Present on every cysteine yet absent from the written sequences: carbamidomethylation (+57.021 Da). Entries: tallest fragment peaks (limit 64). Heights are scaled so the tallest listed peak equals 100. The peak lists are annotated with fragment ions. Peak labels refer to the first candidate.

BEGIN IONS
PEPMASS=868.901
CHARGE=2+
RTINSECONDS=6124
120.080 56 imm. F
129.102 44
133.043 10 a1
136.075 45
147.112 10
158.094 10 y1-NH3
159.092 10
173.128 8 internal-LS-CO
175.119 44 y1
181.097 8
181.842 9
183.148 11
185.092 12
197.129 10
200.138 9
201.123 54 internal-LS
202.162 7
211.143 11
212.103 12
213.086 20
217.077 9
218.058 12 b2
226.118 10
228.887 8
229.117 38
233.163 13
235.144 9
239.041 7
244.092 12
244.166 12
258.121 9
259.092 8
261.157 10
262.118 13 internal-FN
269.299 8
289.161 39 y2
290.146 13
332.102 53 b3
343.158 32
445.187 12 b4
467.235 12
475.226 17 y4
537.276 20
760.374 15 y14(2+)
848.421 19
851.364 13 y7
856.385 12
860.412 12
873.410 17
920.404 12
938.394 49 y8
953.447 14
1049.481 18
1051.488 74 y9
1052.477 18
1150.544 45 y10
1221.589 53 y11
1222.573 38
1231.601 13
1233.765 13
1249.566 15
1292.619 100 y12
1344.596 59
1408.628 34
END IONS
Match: CGNIAAVLSFNDADNR
Probability correct: 99%
Mods: only the fixed ones; Elemental formula: C71H113N23O26S; Cleavages seen: 11 of 15; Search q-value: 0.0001; Protein's organism: Mytilus edulis; Order not fixed by the main ion series: C1-G2, F10-D12, A13-D14

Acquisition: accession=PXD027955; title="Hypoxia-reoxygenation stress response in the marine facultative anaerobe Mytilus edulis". The material is from Mytilus edulis. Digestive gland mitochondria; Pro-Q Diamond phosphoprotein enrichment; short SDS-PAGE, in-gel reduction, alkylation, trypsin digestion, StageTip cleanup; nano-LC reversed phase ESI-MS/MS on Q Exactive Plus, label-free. Conditions of this sample: material: digestive gland mitochondria; extract: phosphoprotein enrichment; treatment: hypoxia-reoxygenation (10 min anoxia, 15 min reoxygenation). The digestion used trypsin.